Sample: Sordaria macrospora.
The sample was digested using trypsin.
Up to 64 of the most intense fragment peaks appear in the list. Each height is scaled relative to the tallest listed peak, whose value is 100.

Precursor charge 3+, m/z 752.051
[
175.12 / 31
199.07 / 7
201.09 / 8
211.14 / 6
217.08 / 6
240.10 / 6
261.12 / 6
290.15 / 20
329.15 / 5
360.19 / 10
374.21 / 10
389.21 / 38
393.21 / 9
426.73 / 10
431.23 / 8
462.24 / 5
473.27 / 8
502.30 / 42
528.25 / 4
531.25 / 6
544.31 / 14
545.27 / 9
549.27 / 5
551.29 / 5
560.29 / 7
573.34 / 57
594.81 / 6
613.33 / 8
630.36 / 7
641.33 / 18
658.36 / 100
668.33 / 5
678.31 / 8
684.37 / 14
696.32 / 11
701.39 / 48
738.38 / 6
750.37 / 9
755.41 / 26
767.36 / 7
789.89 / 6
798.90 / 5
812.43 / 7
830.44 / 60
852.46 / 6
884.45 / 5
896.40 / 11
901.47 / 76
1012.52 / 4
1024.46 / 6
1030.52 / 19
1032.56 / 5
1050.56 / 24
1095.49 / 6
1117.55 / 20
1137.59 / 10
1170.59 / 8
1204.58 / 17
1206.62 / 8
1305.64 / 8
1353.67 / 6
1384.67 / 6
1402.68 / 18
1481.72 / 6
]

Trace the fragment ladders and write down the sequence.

Given a precursor m/z of 752.051 and a charge of 3+, the neutral mass equals 2253.131 Da.

y-ion series, C-terminus onward, starting at 19.018 (water plus a proton):
y1 175.12: +156.10 = R
y2 290.15: +115.03 = D
y3 389.21: +99.06 = V
y4 502.30: +113.09 = L/I
y5 573.34: +71.04 = A
y6 701.39: +128.05 = Q
y7 830.44: +129.05 = E
y8 901.47: +71.03 = A
y9 1030.52: +129.05 = E
y10 1117.55: +87.03 = S
y11 1204.58: +87.03 = S
y12 1305.64: +101.06 = T
y13 1402.68: +97.04 = P
Last y -> MH+ (whole peptide): 851.46 = a gap, left open

Beginning at a proton (1.007), read the b ions from the N-terminus:
b2 211.14: +210.13 = perhaps L/I + P (order unknown)
b3 374.21: +163.07 = Y
b4 473.27: +99.06 = V
b5 544.31: +71.04 = A
b6 658.36: +114.05 = N
b7 755.41: +97.05 = P
b8 852.46: +97.05 = P
b10 1050.56: +198.10 = perhaps P + T (order unknown)
b11 1137.59: +87.03 = S
b13 1353.67: +216.08 = perhaps D + T, or E + S (order unknown)

Reading, N- to C-terminus: [210.13]YVANPPPTSSEAEQALVDR (unresolved stretches are given as masses). Any L could be I.

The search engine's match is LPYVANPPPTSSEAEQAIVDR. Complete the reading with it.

The gap of 210.13 is LP, calculated 210.137.
Total: 2253.128 Da calculated, 2253.131 Da from the precursor.

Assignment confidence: confident
Interpreted peaks:
658.36 b(6)
901.47 y(8)
830.44 y(7)
573.34 y(5)
701.39 y(6)
502.30 y(4)
389.21 y(3)
175.12 y(1)
755.41 b(7)
1050.56 b(10)
290.15 y(2)
1117.55 y(10)
1030.52 y(9)
1402.68 y(13)
641.33 b(6)-NH3
1204.58 y(11)
544.31 b(5)
684.37 y(6)-NH3
1137.59 b(11)
360.19 int(PYV)
374.21 b(3)
393.21 int(PPPT)
545.27 int(PYVAN)
750.37 y(14) 2+
431.23 int(PYVA)
1206.62 b(12)-H2O
1305.64 y(12)
201.09 int(EA)
473.27 b(4)
199.07 int(SE-H2O)
630.36 a(6)
812.43 y(7)-H2O
1353.67 b(13)
261.12 int(PY)
1384.67 y(13)-H2O
852.46 b(8)
211.14 b(2)
738.38 b(7)-NH3
789.89 y(15)-H2O 2+
217.08 int(SE)
1481.72 y(14)-H2O
1032.56 b(10)-H2O
798.90 y(15) 2+
329.15 int(AEQ)
884.45 y(8)-NH3